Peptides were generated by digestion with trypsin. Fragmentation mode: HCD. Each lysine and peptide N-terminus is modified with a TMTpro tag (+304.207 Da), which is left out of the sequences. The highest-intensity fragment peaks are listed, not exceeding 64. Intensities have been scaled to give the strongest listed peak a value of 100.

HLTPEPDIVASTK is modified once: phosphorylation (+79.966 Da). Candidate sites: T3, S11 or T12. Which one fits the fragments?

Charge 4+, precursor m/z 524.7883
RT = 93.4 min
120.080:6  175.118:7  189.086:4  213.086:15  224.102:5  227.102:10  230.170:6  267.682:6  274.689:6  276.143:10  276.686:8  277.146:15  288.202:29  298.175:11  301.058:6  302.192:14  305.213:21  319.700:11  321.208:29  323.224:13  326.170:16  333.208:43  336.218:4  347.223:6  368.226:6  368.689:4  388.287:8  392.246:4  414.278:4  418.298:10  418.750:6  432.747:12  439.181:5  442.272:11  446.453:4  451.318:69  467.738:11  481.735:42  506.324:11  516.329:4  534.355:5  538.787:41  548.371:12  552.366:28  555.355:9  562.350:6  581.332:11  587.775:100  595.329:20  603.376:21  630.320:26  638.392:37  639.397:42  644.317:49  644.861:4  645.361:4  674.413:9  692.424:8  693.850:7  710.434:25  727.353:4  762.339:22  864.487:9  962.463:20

The location is T3: HLT(ph)PEPDIVASTK. It is T3, and not S11, that fits b7++ at 587.775, y3 at 639.397 and b8++ at 644.317. Checked against b7++ at 587.775, y3 at 639.397 and b8++ at 644.317: T3 fits, no fit for T12.

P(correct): 99%
Peak assignments: b7++ 587.775; y1 451.318; b8++ 644.317; y3 639.397; b5++ 481.735; b7-H3PO4++ 538.787; b3-H3PO4 638.392; y2 552.366; y4 710.434; intact tag 305.213; b5 962.463; b8-H3PO4++ 595.329; internal-PDI 326.170; internal-PD 213.086; b5-H3PO4++ 432.747; b3-H3PO4++ 319.700; b1 442.272; internal-PE 227.102; b2 555.355; b5-H3PO4 864.487; y4-H2O 692.424; y2++ 276.686; b9++ 693.850; y2-H2O++ 267.682; b4-H3PO4++ 368.226; y2-H2O 534.355; internal-PEPD 439.181; b3++ 368.689; b9-H3PO4++ iso1 645.361; internal-ST 189.086; a1 414.278; b9-H3PO4++ 644.861